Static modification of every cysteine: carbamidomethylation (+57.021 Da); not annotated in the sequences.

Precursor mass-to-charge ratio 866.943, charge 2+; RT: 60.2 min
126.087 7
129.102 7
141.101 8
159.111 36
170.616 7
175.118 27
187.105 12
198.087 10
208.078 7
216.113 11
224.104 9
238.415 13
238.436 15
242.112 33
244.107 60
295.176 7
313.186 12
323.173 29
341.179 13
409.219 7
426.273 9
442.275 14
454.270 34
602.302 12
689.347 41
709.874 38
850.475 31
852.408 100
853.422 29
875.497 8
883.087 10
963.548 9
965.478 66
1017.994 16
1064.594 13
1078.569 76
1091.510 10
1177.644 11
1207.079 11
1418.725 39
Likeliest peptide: GWAPGSVLIYSCPLGR (0.99)
PTMs: only the fixed ones; Calculated mass: 1731.8767 Da; Explained intensity: 66%
Fragment ions: 175.12: y1 | 442.28: y4 | 602.30: y5 | 689.35: y6 | 852.41: y7 | 965.48: y8 | 1078.57: y9 | 1177.64: y10 | 1418.73: y13 | 709.87: y13^2 | 244.11: b2 | 216.11: a2 | 159.11: int(SV-CO) | 187.11: int(SV) | 224.10: int(PGS-H2O) | 242.11: int(PGS) | 341.18: int(PGSV)

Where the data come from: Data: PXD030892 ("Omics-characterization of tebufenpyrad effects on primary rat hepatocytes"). Source organism: Rattus norvegicus. The study examines how the pesticide and mitochondrial complex I inhibitor tebufenpyrad affects liver cells using proteomics. Primary rat hepatocytes were exposed for 24 hours to tebufenpyrad or a DMSO solvent control in triplicate, and both cell lysates and culture media (secretome) were analysed. Conditions of this sample: treatment: vehicle (DMSO); dose: 0 µM (1% DMSO); time: 24 h. Digestion enzyme: trypsin. Spectra were acquired on Q Exactive.